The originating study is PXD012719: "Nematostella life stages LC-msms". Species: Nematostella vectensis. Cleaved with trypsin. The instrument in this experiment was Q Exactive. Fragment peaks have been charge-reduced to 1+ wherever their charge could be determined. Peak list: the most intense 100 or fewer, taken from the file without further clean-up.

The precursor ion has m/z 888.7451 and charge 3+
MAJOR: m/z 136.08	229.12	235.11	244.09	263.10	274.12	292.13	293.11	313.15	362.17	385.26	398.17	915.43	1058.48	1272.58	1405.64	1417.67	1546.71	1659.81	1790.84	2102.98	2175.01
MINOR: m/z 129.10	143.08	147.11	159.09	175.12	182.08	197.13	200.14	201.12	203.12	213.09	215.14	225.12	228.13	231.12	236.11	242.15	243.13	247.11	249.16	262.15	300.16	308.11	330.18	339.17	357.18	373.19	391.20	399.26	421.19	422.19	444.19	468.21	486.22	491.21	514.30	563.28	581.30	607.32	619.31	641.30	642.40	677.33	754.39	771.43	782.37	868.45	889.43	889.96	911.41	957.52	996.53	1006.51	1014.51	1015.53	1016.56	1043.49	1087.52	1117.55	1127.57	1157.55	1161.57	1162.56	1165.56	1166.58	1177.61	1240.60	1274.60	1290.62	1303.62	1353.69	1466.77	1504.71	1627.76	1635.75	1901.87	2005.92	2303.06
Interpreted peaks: 175.12 = y1, 385.26 = y3, 514.30 = y4, 642.40 = y5, 771.43 = y6, 957.52 = y7, 1117.55 = y8, 1303.62 = y9, 1417.67 = y10, 1546.71 = y11, 1659.81 = y12, 1790.84 = y13, 2005.92 = y15, 2102.98 = y16, 1087.52 = y17(2+), 2303.06 = y18, 263.10 = b2, 362.17 = b3, 491.21 = b4, 1901.87 = y14-NH3, 1043.49 = y16-NH3(2+), 235.11 = a2, 300.16 = internal VEA, 313.15 = internal PSQ, 339.17 = internal LEN-H2O, 357.18 = internal LEN, 373.19 = internal QML, 444.19 = internal PSQM, 159.09 = immonium W, 236.11 = a2 M+1
Putative peptide: DFVEAPSQMLENWC(+57.02)WEKEPLR, probability 99%
Modifications: carbamidomethylation on C14; Monoisotopic mass: 2663.2148 Da; Intensity explained: 42%; Backbone bonds with an ion: 17 of 20; Protein match: Peptidase M3A/M3B catalytic domain-containing protein (NEMVEDRAFT_v1g178888, A7RJZ8); Organism: Nematostella vectensis; Observed mass: 2663.213 Da